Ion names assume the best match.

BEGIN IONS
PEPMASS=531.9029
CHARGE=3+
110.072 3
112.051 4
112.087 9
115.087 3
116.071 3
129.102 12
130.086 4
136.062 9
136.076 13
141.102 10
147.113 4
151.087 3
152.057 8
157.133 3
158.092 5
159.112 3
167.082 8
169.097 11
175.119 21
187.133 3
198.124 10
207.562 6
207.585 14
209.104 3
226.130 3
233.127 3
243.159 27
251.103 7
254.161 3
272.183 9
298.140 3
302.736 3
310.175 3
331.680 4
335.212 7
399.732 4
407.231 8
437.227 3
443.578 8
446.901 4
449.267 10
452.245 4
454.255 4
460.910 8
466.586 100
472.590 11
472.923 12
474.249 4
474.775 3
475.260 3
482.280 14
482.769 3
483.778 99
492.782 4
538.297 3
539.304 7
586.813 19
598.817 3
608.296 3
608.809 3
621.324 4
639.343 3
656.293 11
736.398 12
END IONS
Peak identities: 175.119 y1 | 538.297 y4 | 639.343 y5 | 736.398 y6 | 158.092 y1-NH3 | 621.324 y5-H2O | 586.813 y10-H3PO4^2 | 226.130 b2-H3PO4 | 437.227 b4-H3PO4 | 112.087 imm R-NH3 | 136.076 imm Y
Peptide matches:
1) S[Phospho]RPNS[Phospho]RPTSIYR: 90%
Molecular formula: C60H102N22O25P2 | Bond coverage: 4 of 11 | Neutral mass: 1592.687 Da | Order not fixed by the main ion series: S1-R6, S9-Y11

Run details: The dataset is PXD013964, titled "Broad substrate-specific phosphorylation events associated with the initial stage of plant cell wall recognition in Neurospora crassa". Organism: Neurospora crassa. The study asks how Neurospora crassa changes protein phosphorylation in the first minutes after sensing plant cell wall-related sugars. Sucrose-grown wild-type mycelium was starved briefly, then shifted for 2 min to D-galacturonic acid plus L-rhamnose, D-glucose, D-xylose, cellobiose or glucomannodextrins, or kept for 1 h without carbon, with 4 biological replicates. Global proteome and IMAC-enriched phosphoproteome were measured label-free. Proteolysis was carried out with trypsin. The instrument in this experiment was Q Exactive.